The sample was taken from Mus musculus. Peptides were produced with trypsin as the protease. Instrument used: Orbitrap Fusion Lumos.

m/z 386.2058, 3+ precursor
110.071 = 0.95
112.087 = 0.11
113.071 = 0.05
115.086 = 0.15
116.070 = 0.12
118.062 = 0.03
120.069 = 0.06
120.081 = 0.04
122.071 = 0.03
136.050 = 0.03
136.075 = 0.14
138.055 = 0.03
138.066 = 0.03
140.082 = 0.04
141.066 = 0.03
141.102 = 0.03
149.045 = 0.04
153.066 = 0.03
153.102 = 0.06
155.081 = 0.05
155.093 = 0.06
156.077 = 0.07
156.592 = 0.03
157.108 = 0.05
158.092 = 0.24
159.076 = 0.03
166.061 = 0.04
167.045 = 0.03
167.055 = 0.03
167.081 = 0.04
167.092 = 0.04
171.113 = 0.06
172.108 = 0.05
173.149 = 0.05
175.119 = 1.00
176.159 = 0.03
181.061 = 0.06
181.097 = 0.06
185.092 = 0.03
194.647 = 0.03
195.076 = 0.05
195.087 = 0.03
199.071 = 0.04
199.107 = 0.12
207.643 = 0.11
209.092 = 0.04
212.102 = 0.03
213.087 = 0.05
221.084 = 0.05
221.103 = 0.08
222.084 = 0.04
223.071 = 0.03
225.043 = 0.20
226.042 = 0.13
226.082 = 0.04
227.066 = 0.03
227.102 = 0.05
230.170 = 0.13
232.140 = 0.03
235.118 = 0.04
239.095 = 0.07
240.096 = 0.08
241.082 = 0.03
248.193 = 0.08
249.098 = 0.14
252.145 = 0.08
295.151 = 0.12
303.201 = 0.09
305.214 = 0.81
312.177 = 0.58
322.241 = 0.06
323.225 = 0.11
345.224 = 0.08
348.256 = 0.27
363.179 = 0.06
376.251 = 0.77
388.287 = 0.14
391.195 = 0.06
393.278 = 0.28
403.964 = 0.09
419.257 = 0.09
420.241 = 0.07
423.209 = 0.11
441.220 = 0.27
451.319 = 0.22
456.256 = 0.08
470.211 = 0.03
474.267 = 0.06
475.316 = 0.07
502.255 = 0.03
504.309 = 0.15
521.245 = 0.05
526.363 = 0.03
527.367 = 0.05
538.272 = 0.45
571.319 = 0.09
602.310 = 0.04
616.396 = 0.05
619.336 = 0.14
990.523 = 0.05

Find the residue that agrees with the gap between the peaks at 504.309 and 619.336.
The step is 115.027; aspartate (D) has residue mass 115.027 and matches it.

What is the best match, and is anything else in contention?
(tmtpro)-AQDPEHR
Estimated confidence: very high, 99%

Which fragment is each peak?
175.12 = y1, 312.18 = y2, 156.59 = y2^2+, 441.22 = y3, 538.27 = y4, 376.25 = b1, 504.31 = b2, 619.34 = b3, 157.11 = y1-H2O, 158.09 = y1-NH3, 295.15 = y2-NH3, 423.21 = y3-H2O, 521.25 = y4-NH3, 602.31 = b3-NH3, 348.26 = a1, 185.09 = DP-CO internal, 199.11 = PE-CO internal, 209.09 = PE-H2O internal, 213.09 = DP internal, 227.10 = PE internal, 110.07 = imm(H), 112.09 = imm(R-NH3), 305.21 = tag ion

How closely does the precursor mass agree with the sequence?
Referenced to the computed m/z of 386.2059, the error is -0.1 ppm.